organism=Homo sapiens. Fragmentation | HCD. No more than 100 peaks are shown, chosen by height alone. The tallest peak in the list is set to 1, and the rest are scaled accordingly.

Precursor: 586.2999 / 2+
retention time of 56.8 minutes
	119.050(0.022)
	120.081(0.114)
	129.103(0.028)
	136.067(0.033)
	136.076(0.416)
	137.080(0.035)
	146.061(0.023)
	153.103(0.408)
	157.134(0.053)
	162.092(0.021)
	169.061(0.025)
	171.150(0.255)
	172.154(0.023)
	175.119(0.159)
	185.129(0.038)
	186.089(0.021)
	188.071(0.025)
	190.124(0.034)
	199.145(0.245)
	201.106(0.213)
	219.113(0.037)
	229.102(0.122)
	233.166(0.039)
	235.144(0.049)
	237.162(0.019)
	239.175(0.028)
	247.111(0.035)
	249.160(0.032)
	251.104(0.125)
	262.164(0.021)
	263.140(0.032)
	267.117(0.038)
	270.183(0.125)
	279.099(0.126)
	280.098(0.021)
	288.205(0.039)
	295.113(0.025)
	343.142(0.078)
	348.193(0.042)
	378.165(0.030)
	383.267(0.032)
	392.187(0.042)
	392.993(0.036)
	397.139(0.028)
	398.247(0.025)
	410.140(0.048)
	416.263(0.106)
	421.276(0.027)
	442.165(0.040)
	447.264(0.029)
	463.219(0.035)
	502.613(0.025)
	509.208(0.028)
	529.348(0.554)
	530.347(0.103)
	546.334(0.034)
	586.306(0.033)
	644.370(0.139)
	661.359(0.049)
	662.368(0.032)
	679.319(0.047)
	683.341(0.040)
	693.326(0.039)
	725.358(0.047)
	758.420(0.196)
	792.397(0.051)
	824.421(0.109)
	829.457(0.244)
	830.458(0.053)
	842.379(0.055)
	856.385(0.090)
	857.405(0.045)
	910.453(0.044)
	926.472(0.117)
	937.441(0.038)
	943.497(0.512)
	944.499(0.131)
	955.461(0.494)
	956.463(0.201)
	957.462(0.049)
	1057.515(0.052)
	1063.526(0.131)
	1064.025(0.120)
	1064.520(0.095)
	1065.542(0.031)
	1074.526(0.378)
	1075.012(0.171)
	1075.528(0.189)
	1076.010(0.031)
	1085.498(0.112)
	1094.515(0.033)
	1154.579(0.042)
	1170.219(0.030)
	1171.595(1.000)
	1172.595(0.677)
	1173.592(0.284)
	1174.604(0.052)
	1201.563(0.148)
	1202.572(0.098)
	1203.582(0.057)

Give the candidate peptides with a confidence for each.
1) PMNANDLQLR 99%

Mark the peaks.
| m/z | ion |
|---|---|
| 1171.595 | precursor+ |
| 1172.595 | precursor+ iso1 |
| 529.348 | y4+ |
| 943.497 | y8+ |
| 1074.526 | y9+ |
| 1173.592 | precursor+ iso2 |
| 829.457 | y7+ |
| 201.106 | a2+ |
| 758.420 | y6+ |
| 1075.528 | y9+ iso1 |
| 175.119 | y1+ |
| 644.370 | y5+ |
| 944.499 | y8+ iso1 |
| 229.102 | b2+ |
| 926.472 | y8-NH3+ |
| 416.263 | y3+ |
| 530.347 | y4+ iso1 |
| 343.142 | b3+ |
| 830.458 | y7+ iso1 |
| 1057.515 | y9-NH3+ |
| 1174.604 | precursor+ iso3 |
| 288.205 | y2+ |

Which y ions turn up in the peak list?
y1, y2, y3, y4, y5, y6, y7, y8 and y9.

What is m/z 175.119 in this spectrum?
Ion: y1+. m/z: 175.119. Corresponds to the last residue (R), charge 1+.

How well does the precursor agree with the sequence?
By calculation the m/z is 586.2980, which means an error of +3.2 ppm.

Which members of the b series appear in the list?
b2 and b3.